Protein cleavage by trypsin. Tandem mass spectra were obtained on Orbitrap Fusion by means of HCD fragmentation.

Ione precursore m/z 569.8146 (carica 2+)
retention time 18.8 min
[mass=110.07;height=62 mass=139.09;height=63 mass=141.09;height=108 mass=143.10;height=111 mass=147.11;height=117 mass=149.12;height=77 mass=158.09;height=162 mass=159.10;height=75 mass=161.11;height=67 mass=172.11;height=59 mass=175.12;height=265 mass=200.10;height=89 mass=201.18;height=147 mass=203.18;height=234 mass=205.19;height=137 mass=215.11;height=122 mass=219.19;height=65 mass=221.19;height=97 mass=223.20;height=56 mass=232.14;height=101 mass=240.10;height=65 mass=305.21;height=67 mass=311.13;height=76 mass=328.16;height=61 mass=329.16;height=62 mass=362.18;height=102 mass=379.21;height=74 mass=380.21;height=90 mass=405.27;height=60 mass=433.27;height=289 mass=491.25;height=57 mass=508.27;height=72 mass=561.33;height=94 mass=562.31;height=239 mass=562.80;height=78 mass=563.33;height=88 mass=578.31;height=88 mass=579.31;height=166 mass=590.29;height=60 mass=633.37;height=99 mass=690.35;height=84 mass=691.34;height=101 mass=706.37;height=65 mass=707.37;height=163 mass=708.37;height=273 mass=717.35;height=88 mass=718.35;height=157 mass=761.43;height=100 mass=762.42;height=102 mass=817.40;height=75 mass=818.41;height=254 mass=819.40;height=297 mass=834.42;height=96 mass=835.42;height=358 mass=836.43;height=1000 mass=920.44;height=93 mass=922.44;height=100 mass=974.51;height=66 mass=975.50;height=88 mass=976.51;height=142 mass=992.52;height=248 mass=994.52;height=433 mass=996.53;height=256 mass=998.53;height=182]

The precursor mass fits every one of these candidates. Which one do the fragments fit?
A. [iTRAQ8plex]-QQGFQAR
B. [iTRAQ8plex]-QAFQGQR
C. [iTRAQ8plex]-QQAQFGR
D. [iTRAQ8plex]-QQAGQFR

C ([iTRAQ8plex]-QQAQFGR). Matched b and y ion counts: 5 for A, 3 for B, 7 for C and 5 for D.

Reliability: 0.98
Marked peaks: 175.12: y1, 232.14: y2, 379.21: y3, 578.31: y5, 706.37: y6, 433.27: b1, 561.33: b2, 158.09: y1-NH3, 215.11: y2-NH3, 362.18: y3-NH3, 405.27: a1